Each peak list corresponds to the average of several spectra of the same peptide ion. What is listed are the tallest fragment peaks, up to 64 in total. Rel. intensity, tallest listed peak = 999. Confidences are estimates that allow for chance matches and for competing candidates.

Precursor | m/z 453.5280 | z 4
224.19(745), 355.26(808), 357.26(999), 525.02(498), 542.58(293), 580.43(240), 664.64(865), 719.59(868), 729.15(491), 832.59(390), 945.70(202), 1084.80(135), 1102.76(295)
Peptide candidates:
  QIIELLSIRPPPVHAK	0.90
Elemental formula: C84H143N23O21
Calculated mass: 1810.0829 Da
Backbone bonds with an ion: 1 of 15
Ions assigned:
224.19  b2-H2O
355.26  y3 or b3
525.02  b9-H2O^2+
542.58  y10-H2O^2+
580.43  b5-NH3
664.64  y12^2+
729.15  y13^2+ or b13^2+
1084.80  y10-NH3

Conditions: Derived from Zea mays. Acquired with HCD fragmentation. Fragment masses are of low resolution, good to about 0.5 m/z.